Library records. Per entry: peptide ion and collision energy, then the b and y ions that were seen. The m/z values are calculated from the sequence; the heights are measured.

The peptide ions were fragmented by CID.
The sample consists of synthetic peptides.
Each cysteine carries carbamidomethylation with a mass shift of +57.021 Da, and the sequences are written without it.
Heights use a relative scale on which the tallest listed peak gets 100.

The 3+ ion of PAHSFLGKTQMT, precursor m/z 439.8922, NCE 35
Peak: 153.582 / 1 "b3++"
Peak: 169.097 / 2 "b2"
Peak: 197.098 / 1 "b4++"
Peak: 251.106 / 5 "y2"
Peak: 270.632 / 25 "b5++"
Peak: 304.657 / 4 "y5++"
Peak: 306.156 / 5 "b3"
Peak: 327.174 / 42 "b6++"
Peak: 333.168 / 2 "y6++"
Peak: 355.685 / 4 "b7++"
Peak: 379.165 / 2 "y3"
Peak: 389.710 / 17 "y7++"
Peak: 393.188 / 6 "b4"
Peak: 419.732 / 8 "b8++"
Peak: 463.244 / 2 "y8++"
Peak: 470.256 / 3 "b9++"
Peak: 480.212 / 1 "y4"
Peak: 506.760 / 1 "y9++"
Peak: 534.285 / 31 "b10++"
Peak: 540.257 / 28 "b5"
Peak: 575.290 / 1 "y10++"
Peak: 599.805 / 100 "b11++"
Peak: 608.307 / 5 "y5"
Peak: 610.808 / 1 "y11++"
Peak: 653.341 / 12 "b6"
Peak: 665.329 / 50 "y6"
Peak: 710.362 / 2 "b7"
Peak: 778.413 / 15 "y7"
Peak: 838.457 / 1 "b8"
Peak: 925.481 / 1 "y8"
Peak: 939.505 / 1 "b9"
Peak: 1012.513 / 1 "y9"
Peak: 1067.563 / 1 "b10"

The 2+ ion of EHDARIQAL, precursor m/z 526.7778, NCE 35
Peak: 203.139 / 29 "y2"
Peak: 227.090 / 1 "b4++"
Peak: 267.109 / 30 "b2"
Peak: 305.141 / 1 "b5++"
Peak: 331.198 / 10 "y3"
Peak: 336.214 / 1 "y6++"
Peak: 361.683 / 2 "b6++"
Peak: 382.136 / 12 "b3"
Peak: 393.727 / 1 "y7++"
Peak: 425.712 / 48 "b7++"
Peak: 444.282 / 11 "y4"
Peak: 461.230 / 99 "b8++"
Peak: 462.257 / 35 "y8++"
Peak: 600.383 / 20 "y5"
Peak: 609.274 / 7 "b5"
Peak: 671.420 / 32 "y6"
Peak: 722.358 / 9 "b6"
Peak: 786.447 / 100 "y7"
Peak: 850.417 / 10 "b7"
Peak: 921.454 / 4 "b8"
Peak: 923.506 / 1 "y8"

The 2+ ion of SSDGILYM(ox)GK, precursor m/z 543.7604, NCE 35
Peak: 175.071 / 3 "b2"
Peak: 204.134 / 3 "y2"
Peak: 290.098 / 4 "b3"
Peak: 314.162 / 1 "y5++"
Peak: 347.120 / 4 "b4"
Peak: 351.170 / 12 "y3"
Peak: 370.704 / 1 "y6++"
Peak: 399.215 / 1 "y7++"
Peak: 456.728 / 7 "y8++"
Peak: 460.204 / 42 "b5"
Peak: 500.244 / 3 "y9++"
Peak: 514.233 / 51 "y4"
Peak: 573.288 / 23 "b6"
Peak: 627.317 / 100 "y5"
Peak: 736.351 / 7 "b7"
Peak: 740.401 / 8 "y6"
Peak: 797.423 / 14 "y7"
Peak: 883.387 / 5 "b8"
Peak: 912.450 / 17 "y8"
Peak: 940.408 / 2 "b9"
Peak: 999.482 / 1 "y9"

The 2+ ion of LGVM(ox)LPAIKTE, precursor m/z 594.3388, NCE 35
Peak: 171.113 / 1 "b2"
Peak: 249.108 / 18 "y2"
Peak: 270.181 / 4 "b3"
Peak: 281.166 / 1 "y5++"
Peak: 377.203 / 60 "y3"
Peak: 386.234 / 1 "y7++"
Peak: 417.217 / 21 "b4"
Peak: 459.752 / 6 "y8++"
Peak: 470.288 / 9 "b9++"
Peak: 490.287 / 13 "y4"
Peak: 509.286 / 14 "y9++"
Peak: 520.812 / 37 "b10++"
Peak: 530.301 / 46 "b5"
Peak: 537.797 / 16 "y10++"
Peak: 561.324 / 7 "y5"
Peak: 627.353 / 3 "b6"
Peak: 658.377 / 100 "y6"
Peak: 698.391 / 14 "b7"
Peak: 771.461 / 24 "y7"
Peak: 811.475 / 78 "b8"
Peak: 918.496 / 20 "y8"
Peak: 939.570 / 28 "b9"
Peak: 1017.565 / 2 "y9"
Peak: 1040.617 / 9 "b10"
Peak: 1074.586 / 5 "y10"

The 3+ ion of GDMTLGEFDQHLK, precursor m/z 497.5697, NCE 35
Peak: 147.113 / 1 "y1"
Peak: 173.056 / 7 "b2"
Peak: 199.132 / 1 "y3++"
Peak: 260.197 / 1 "y2"
Peak: 263.161 / 1 "y4++"
Peak: 304.096 / 3 "b3"
Peak: 320.674 / 1 "y5++"
Peak: 394.208 / 2 "y6++"
Peak: 397.256 / 1 "y3"
Peak: 405.144 / 7 "b4"
Peak: 458.730 / 2 "y7++"
Peak: 487.241 / 43 "y8++"
Peak: 518.228 / 6 "b5"
Peak: 525.314 / 1 "y4"
Peak: 543.783 / 57 "y9++"
Peak: 594.306 / 55 "y10++"
Peak: 616.256 / 1 "b11++"
Peak: 640.341 / 1 "y5"
Peak: 659.827 / 100 "y11++"
Peak: 672.798 / 1 "b12++"
Peak: 704.292 / 1 "b7"
Peak: 717.340 / 5 "y12++"
Peak: 787.410 / 1 "y6"
Peak: 916.452 / 1 "y7"
Peak: 966.387 / 1 "b9"
Peak: 973.474 / 1 "y8"
Peak: 1086.558 / 1 "y9"

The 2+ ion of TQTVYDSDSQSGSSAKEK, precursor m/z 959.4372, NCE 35
Peak: 276.155 / 1 "y2"
Peak: 331.161 / 7 "b3"
Peak: 404.250 / 6 "y3"
Peak: 430.230 / 7 "b4"
Peak: 461.235 / 2 "y9++"
Peak: 475.287 / 5 "y4"
Peak: 562.265 / 11 "y11++"
Peak: 562.320 / 11 "y5"
Peak: 593.293 / 4 "b5"
Peak: 605.781 / 3 "y12++"
Peak: 649.352 / 8 "y6"
Peak: 663.294 / 5 "y13++"
Peak: 706.373 / 20 "y7"
Peak: 708.320 / 14 "b6"
Peak: 744.826 / 15 "y14++"
Peak: 793.405 / 30 "y8"
Peak: 794.360 / 29 "y15++"
Peak: 795.352 / 5 "b7"
Peak: 821.863 / 1 "b16++"
Peak: 844.884 / 76 "y16++"
Peak: 886.384 / 7 "b17++"
Peak: 910.379 / 26 "b8"
Peak: 921.464 / 9 "y9"
Peak: 997.411 / 2 "b9"
Peak: 1008.496 / 89 "y10"
Peak: 1123.523 / 29 "y11"
Peak: 1125.469 / 4 "b10"
Peak: 1210.555 / 100 "y12"
Peak: 1212.501 / 6 "b11"
Peak: 1269.523 / 1 "b12"
Peak: 1325.582 / 69 "y13"
Peak: 1356.555 / 5 "b13"
Peak: 1488.645 / 83 "y14"
Peak: 1514.624 / 2 "b15"
Peak: 1587.713 / 16 "y15"
Peak: 1642.719 / 4 "b16"
Peak: 1688.761 / 19 "y16"
Peak: 1771.762 / 5 "b17"

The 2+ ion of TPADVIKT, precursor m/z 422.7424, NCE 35
Peak: 120.066 / 1 "y1"
Peak: 199.108 / 15 "b2"
Peak: 248.160 / 13 "y2"
Peak: 270.145 / 7 "b3"
Peak: 288.174 / 1 "y5++"
Peak: 323.692 / 2 "y6++"
Peak: 361.245 / 6 "y3"
Peak: 363.213 / 27 "b7++"
Peak: 372.219 / 100 "y7++"
Peak: 385.172 / 9 "b4"
Peak: 460.313 / 8 "y4"
Peak: 484.240 / 12 "b5"
Peak: 575.340 / 14 "y5"
Peak: 597.324 / 41 "b6"
Peak: 646.377 / 35 "y6"
Peak: 725.419 / 22 "b7"
Peak: 743.430 / 8 "y7"